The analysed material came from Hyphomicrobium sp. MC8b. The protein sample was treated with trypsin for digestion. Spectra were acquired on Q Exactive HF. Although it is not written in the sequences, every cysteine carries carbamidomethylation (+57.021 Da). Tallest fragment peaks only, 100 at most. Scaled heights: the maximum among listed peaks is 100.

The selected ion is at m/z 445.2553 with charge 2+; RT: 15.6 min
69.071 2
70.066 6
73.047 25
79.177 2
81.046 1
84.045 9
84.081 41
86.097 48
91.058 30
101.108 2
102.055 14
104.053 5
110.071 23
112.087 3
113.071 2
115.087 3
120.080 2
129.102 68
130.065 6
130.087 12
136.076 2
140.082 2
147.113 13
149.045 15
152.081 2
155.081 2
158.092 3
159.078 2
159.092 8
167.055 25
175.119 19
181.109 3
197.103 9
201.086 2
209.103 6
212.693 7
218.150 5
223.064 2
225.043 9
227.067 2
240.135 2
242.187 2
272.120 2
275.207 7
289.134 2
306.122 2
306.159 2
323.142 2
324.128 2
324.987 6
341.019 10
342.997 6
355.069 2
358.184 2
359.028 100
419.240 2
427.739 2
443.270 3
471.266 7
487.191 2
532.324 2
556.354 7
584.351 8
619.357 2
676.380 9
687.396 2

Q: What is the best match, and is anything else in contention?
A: GRGSIIMR
Assignment confidence: confident

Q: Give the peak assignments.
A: Imm-L/I (86.097), Imm-M (104.053), Imm-R-NH3 (112.087), y1-NH3 (158.092), y1 (175.119), b2-NH3 (197.103), y2-NH3 (289.134), y2 (306.159), b4 (358.184), y3 (419.240), a5 (443.270), b5 (471.266), y4 (532.324), a6 (556.354), b6 (584.351), y5 (619.357), y6 (676.380)

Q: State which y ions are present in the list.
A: y1, y2, y3, y4, y5 and y6.

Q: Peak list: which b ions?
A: b4, b5 and b6.

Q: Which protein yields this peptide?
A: DNA gyrase subunit A (gyrA, A0A1I7N2R8, Hyphomicrobium facile), residues 246 to 253; number of other genes with the same peptide: 1.